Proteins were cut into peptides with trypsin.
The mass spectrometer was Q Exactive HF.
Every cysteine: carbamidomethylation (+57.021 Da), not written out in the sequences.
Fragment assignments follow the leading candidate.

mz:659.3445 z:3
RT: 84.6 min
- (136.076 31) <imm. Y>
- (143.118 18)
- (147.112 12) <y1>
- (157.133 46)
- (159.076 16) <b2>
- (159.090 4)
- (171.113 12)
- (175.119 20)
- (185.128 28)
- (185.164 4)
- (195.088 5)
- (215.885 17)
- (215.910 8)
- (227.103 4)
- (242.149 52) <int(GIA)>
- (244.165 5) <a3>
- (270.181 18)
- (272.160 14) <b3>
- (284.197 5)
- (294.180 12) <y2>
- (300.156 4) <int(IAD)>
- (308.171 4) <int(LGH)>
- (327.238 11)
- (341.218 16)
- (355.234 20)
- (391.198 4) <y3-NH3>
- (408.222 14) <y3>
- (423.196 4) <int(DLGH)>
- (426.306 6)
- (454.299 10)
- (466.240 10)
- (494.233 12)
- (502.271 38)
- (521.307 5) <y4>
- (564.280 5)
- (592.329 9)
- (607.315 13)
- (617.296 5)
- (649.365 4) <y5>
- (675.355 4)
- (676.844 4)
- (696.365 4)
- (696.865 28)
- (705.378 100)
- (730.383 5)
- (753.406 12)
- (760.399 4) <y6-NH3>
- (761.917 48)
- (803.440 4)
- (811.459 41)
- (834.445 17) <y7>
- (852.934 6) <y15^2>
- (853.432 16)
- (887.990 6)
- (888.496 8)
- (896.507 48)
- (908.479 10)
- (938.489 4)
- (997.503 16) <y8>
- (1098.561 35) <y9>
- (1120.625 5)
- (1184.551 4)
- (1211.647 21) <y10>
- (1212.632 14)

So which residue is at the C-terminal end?
That is lysine (K).

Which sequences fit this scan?
TGIADLGHLTYGQQLNFK
Certainty: 0.99

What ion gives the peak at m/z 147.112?
m/z 147.112 is labelled y1, which refers to the last residue (K), charge 1+.